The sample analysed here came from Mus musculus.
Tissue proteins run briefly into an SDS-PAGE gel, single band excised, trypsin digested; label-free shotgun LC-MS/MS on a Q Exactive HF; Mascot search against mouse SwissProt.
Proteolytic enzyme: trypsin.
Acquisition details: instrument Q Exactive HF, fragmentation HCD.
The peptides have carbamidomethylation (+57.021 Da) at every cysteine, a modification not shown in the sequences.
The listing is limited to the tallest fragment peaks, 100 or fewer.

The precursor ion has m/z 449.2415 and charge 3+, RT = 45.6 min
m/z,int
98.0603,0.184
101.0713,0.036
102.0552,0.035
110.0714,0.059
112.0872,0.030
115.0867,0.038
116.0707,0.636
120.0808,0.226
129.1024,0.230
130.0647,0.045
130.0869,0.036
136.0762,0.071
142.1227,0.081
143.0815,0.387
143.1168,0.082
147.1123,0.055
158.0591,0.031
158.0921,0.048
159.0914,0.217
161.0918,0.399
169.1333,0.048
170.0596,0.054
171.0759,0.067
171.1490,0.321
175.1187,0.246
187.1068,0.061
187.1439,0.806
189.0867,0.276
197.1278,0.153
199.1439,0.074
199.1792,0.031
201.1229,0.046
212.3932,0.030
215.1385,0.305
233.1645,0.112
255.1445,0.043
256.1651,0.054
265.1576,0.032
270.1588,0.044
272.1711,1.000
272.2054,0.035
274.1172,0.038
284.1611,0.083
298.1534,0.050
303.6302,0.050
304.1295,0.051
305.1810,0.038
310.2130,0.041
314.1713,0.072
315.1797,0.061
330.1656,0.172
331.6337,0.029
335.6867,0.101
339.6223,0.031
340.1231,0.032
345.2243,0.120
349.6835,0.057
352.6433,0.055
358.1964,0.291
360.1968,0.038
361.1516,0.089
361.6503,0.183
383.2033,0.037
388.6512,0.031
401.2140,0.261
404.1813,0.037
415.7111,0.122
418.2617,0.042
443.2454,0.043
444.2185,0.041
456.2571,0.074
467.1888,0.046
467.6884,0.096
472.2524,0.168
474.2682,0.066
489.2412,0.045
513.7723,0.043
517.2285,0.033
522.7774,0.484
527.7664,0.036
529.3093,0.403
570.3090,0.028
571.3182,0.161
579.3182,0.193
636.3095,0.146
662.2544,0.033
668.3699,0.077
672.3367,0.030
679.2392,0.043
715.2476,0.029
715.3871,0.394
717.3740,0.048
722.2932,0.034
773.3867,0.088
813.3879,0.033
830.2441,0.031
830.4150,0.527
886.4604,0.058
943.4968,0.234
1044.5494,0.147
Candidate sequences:
  STITLDWKEPR, confident, 99%
Modified residues: none
Molecular formula: C60H96N16O19
Calculated monoisotopic mass: 1344.7038 Da
Precursor error: -0.8 ppm
Bond coverage: 9 of 10
Protein match: Titin (Ttn, A2ASS6)
Protein positions: 17098-17108
Species: Mus musculus
Order not fixed by the main ion series: S1-T2
Annotation: 102.0552 -> immonium E, 112.0872 -> immonium R-NH3, 158.0921 -> y1-NH3, 159.0914 -> immonium W, 161.0918 -> a2, 171.0759 -> b2-H2O, 175.1187 -> y1, 187.1439 -> int TI-CO, 189.0867 -> b2, 197.1278 -> int TI-H2O, 215.1385 -> int TI, 255.1445 -> y2-NH3, 265.1576 -> y4^2+, 272.1711 -> y2, 284.1611 -> b3-H2O, 315.1797 -> int WK, 330.1656 -> int TLD, 349.6835 -> y5-NH3^2+, 358.1964 -> y5^2+, 383.2033 -> y3-H2O, 401.2140 -> y3, 415.7111 -> y6^2+, 472.2524 -> y7^2+, 513.7723 -> y8-H2O^2+, 522.7774 -> y8^2+, 529.3093 -> y4, 570.3090 -> y9-H2O^2+, 579.3182 -> y9^2+, 715.3871 -> y5, 813.3879 -> y6-NH3, 830.4150 -> y6, 943.4968 -> y7, 1044.5494 -> y8